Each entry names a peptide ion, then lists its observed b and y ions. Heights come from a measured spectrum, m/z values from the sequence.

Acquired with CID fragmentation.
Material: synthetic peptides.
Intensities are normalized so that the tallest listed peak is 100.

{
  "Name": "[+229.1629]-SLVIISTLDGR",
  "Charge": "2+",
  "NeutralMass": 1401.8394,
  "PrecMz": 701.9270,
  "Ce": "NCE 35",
  "mz_values": [232.140, 317.202, 347.167, 381.211, 430.286, 460.251, 529.355, 543.830, 561.299, 642.439, 648.331, 755.523, 761.415, 842.555, 874.499, 943.603, 973.568, 1056.687, 1086.652, 1171.714, 1228.735],
  "intensity_values": [61, 18, 3, 1, 33, 3, 61, 2, 7, 63, 25, 44, 27, 14, 41, 5, 36, 4, 18, 100, 4],
  "annotation": ["y2", "b1", "y3", "y7^2", "b2", "y4", "b3", "y10^2", "y5", "b4", "y6", "b5", "y7", "b6", "y8", "b7", "y9", "b8", "y10", "b9", "b10"]
}

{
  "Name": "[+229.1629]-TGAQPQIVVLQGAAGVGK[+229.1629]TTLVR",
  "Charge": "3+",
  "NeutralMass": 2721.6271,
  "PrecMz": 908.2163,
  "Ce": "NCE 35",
  "mz_values": [387.271, 388.239, 459.276, 488.319, 502.327, 580.372, 587.335, 589.367, 615.890, 651.409, 679.919, 684.388, 743.949, 800.491, 812.446, 850.025, 899.559, 925.530, 946.625, 956.101, 1003.646, 1020.131, 1024.599, 1067.641, 1068.657, 1102.715, 1118.165, 1123.667, 1132.686, 1159.736, 1168.689, 1196.715, 1225.231, 1230.773, 1236.751, 1274.765, 1301.810, 1358.832, 1364.810, 1421.831, 1486.890, 1492.869, 1599.974, 1699.043, 1798.111],
  "intensity_values": [3, 11, 29, 14, 6, 11, 74, 11, 6, 3, 20, 6, 11, 26, 71, 26, 26, 31, 11, 3, 37, 9, 43, 37, 100, 6, 17, 34, 17, 51, 6, 11, 9, 37, 23, 89, 9, 63, 9, 9, 34, 6, 14, 14, 9],
  "annotation": ["y3", "b2", "b3", "y4", "y7^2", "y9^2", "b4", "y5", "y10^2", "y11^2", "y12^2", "b5", "y13^2", "y14^2", "b6", "y15^2", "y16^2", "b7", "y6", "y17^2", "y7", "y18^2", "b8", "b18^2", "y19^2", "y8", "b19^2", "b9", "y20^2", "y9", "b20^2", "y22^2", "b21^2", "y10", "b10", "b22^2", "y11", "y12", "b11", "b12", "y13", "b13", "y14", "y15", "y16"]
}

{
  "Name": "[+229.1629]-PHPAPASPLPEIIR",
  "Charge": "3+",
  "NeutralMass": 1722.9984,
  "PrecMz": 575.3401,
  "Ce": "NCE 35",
  "mz_values": [175.119, 281.171, 314.195, 316.690, 365.216, 370.737, 400.734, 401.287, 419.263, 444.250, 462.779, 464.282, 492.777, 498.298, 530.330, 546.824, 549.319, 561.335, 582.343, 597.845, 627.382, 630.869, 632.372, 662.367, 699.399, 718.909, 740.466, 775.451, 800.462, 837.519, 887.494, 924.551, 995.588, 1092.641],
  "intensity_values": [2, 4, 4, 26, 3, 1, 6, 5, 8, 7, 10, 26, 3, 2, 3, 82, 17, 11, 1, 1, 23, 12, 100, 2, 2, 2, 2, 5, 2, 27, 5, 12, 4, 14],
  "annotation": ["y1", "b3^2", "y5^2", "b4^2", "b5^2", "y6^2", "b6^2", "y3", "y7^2", "b7^2", "y8^2", "b2", "b8^2", "y9^2", "y4", "y10^2", "b9^2", "b3", "y11^2", "b10^2", "y5", "y12^2", "b4", "b11^2", "y13^2", "b12^2", "y6", "b13^2", "b6", "y7", "b7", "y8", "y9", "y10"]
}

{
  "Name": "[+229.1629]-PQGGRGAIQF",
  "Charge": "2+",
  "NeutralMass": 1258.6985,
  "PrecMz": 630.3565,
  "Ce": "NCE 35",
  "mz_values": [294.145, 363.216, 374.709, 391.727, 403.219, 407.229, 427.246, 455.282, 467.249, 478.266, 483.788, 512.303, 535.287, 547.817, 569.324, 691.389, 725.426, 748.410, 782.447, 805.432, 853.484, 933.490, 966.568, 1094.627],
  "intensity_values": [3, 7, 2, 8, 2, 1, 17, 12, 1, 1, 12, 7, 3, 100, 10, 4, 5, 3, 1, 15, 3, 4, 12, 2],
  "annotation": ["y2", "b5^2", "y7^2", "b6^2", "y8^2", "y3", "b7^2", "b2", "y9^2", "y4", "b8^2", "b3", "y5", "b9^2", "b4", "y6", "b5", "y7", "b6", "y8", "b7", "y9", "b8", "b9"]
}

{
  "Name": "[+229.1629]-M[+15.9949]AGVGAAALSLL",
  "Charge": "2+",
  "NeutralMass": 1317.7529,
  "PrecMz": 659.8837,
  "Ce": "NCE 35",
  "mz_values": [332.218, 445.302, 516.339, 587.376, 604.333, 715.435, 732.391, 803.428, 874.465, 987.549, 1074.582],
  "intensity_values": [20, 40, 20, 20, 60, 40, 20, 40, 80, 100, 40],
  "annotation": ["y3", "y4", "y5", "y6", "b4", "y8", "b6", "b7", "b8", "b9", "b10"]
}

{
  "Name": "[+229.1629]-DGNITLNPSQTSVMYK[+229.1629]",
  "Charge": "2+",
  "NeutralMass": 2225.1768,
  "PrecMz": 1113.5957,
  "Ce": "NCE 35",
  "mz_values": [345.197, 376.276, 402.219, 516.262, 539.339, 629.346, 670.380, 730.393, 769.448, 799.427, 843.477, 855.969, 856.480, 912.990, 941.501, 957.528, 1054.573, 1085.586, 1141.605, 1172.618, 1269.671, 1370.711, 1383.714, 1457.743, 1496.798, 1556.812, 1597.846, 1687.852, 1850.916, 1881.994],
  "intensity_values": [7, 16, 2, 20, 16, 18, 20, 27, 9, 9, 31, 4, 13, 4, 9, 100, 7, 18, 2, 9, 87, 7, 33, 2, 9, 7, 11, 4, 4, 4],
  "annotation": ["b1", "y1", "b2", "b3", "y2", "b4", "y3", "b5", "y4", "y12^2", "b6", "y13^2", "y5", "y14^2", "y15^2", "y6", "b8", "y7", "b9", "y8", "y9", "b11", "y10", "b12", "y11", "b13", "y12", "b14", "b15", "y15"]
}

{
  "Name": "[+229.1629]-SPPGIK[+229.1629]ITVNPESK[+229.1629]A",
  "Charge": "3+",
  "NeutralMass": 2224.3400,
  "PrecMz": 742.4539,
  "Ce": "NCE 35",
  "mz_values": [317.202, 380.724, 447.313, 519.839, 534.345, 568.329, 576.381, 626.905, 663.387, 676.439, 681.413, 760.440, 772.974, 781.987, 829.516, 846.508, 858.027, 874.483, 890.024, 906.553, 955.080, 973.552, 1074.599, 1151.755, 1187.683, 1465.914],
  "intensity_values": [13, 2, 3, 17, 16, 3, 16, 23, 9, 28, 4, 37, 4, 1, 3, 12, 10, 25, 3, 15, 100, 10, 10, 2, 5, 2],
  "annotation": ["b1", "y5^2", "y2", "b6^2", "y3", "b4", "b7^2", "b8^2", "y4", "b9^2", "b5", "y5", "y10^2", "b11^2", "y11^2", "b12^2", "y12^2", "y6", "b13^2", "y13^2", "y14^2", "y7", "y8", "b7", "y9", "b10"]
}

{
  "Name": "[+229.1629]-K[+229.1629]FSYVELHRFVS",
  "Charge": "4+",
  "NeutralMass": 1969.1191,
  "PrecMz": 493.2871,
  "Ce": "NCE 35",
  "mz_values": [294.218, 323.177, 352.187, 367.752, 379.719, 411.268, 412.884, 444.240, 461.907, 508.288, 540.320, 542.334, 575.306, 587.428, 589.343, 606.855, 618.822, 622.366, 645.347, 663.397, 692.356, 731.927, 758.431, 887.473],
  "intensity_values": [3, 20, 1, 3, 53, 28, 2, 6, 2, 14, 34, 25, 5, 2, 14, 100, 2, 44, 26, 27, 1, 2, 8, 4],
  "annotation": ["b1^2", "y5^2", "y3", "b2^2", "y6^2", "b3^2", "y10^3", "y7^2", "y11^3", "y4", "b9^3", "b5^2", "y9^2", "b1", "b10^3", "b6^2", "y10^2", "b11^3", "y5", "b7^2", "y11^2", "b8^2", "y6", "y7"]
}

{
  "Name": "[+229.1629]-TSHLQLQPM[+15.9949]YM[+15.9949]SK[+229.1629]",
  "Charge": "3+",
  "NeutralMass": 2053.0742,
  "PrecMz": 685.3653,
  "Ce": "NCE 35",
  "mz_values": [278.158, 334.700, 376.276, 387.207, 398.729, 455.271, 460.725, 463.308, 509.251, 519.301, 555.309, 567.827, 573.280, 610.343, 629.822, 641.345, 668.393, 722.876, 750.394, 773.406, 796.451, 839.910, 909.536, 920.442, 1017.495, 1037.594, 1145.553, 1258.637],
  "intensity_values": [1, 2, 5, 1, 44, 27, 2, 11, 95, 100, 11, 2, 3, 9, 2, 8, 10, 7, 4, 12, 16, 3, 10, 2, 55, 56, 2, 1],
  "annotation": ["b3^2", "b4^2", "y1", "y4^2", "b5^2", "b6^2", "y5^2", "y2", "y6^2", "b7^2", "b3", "b8^2", "y7^2", "y3", "y8^2", "b9^2", "b4", "b10^2", "y10^2", "y4", "b5", "b12^2", "b6", "y5", "y6", "b7", "y7", "y8"]
}

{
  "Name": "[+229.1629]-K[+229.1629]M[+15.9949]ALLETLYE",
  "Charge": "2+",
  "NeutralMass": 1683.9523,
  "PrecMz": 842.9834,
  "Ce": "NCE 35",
  "mz_values": [311.124, 516.338, 525.255, 580.859, 587.428, 631.383, 687.925, 734.464, 767.382, 769.457, 805.501, 918.585, 1031.669, 1160.711, 1261.759, 1374.843],
  "intensity_values": [5, 12, 1, 18, 4, 50, 71, 2, 1, 100, 2, 5, 6, 6, 3, 3],
  "annotation": ["y2", "b5^2", "y4", "b6^2", "b1", "b7^2", "b8^2", "b2", "y6", "b9^2", "b3", "b4", "b5", "b6", "b7", "b8"]
}

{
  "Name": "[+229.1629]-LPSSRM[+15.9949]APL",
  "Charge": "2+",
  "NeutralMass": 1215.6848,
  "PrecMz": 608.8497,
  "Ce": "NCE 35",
  "mz_values": [229.155, 300.192, 343.254, 385.740, 437.726, 447.227, 459.257, 494.776, 527.339, 543.302, 614.371, 690.360, 770.472, 777.392, 874.445, 988.545],
  "intensity_values": [16, 1, 74, 14, 3, 1, 10, 11, 4, 16, 1, 1, 5, 2, 100, 5],
  "annotation": ["y2", "y3", "b1", "b5^2", "y8^2", "y4", "b6^2", "b7^2", "b3", "b8^2", "b4", "y6", "b5", "y7", "y8", "b7"]
}